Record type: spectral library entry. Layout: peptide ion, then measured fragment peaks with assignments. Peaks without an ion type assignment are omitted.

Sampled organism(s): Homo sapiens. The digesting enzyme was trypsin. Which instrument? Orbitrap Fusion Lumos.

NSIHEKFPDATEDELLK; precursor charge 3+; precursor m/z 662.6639
174.087 28 a2+
185.091 13 int PD-CO
202.082 50 b2+
213.087 35 int PD
260.196 35 y2+
267.109 34 int HE
284.124 17 int PDA
297.155 29 b3-H2O+
373.281 12 y3+
395.203 20 int HEK
405.215 19 int EKF
452.227 20 b4+
502.322 31 y4+
534.762 13 b9++
542.274 15 int HEKF
557.942 14 y14+++
565.784 41 y10++
581.267 29 b5+
617.350 17 y5+
709.359 23 b6+
746.387 29 y6+
807.354 15 b14++
807.859 25 b14++ isotope
836.413 37 y14++
838.412 34 b7-H2O+
847.439 64 y7+
856.426 35 b7+
918.479 64 y8+
1033.502 59 y9+
1130.556 100 y10+
1277.638 15 y11+
Confidence: near certain, 99%

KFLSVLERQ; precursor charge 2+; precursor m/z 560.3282
120.080 10 immonium F
201.123 4 int LS
258.159 6 b2-H2O+
259.142 9 b2-NH3+
276.169 13 b2+
303.178 9 y2+
371.244 9 b3-H2O+
389.255 9 b3+
432.221 8 y3+
545.305 21 y4+
551.321 5 prec-H2O++
551.818 13 prec-NH3++
644.372 18 y5+
731.405 70 y6+
844.489 100 y7+
991.557 80 y8+
Confidence: near certain, 99%

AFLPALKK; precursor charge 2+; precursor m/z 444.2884
120.081 36 immonium F
129.102 22 y1-H2O+
147.113 11 y1+
191.118 77 a2+
219.113 67 b2+
275.208 14 y2+
278.694 13 y5++
282.182 19 int LPA
335.237 7 y6++
388.291 9 y3+
410.277 12 int PALK
459.330 8 y4+
556.382 100 y5+
669.466 30 y6+
Confidence: near certain, 99%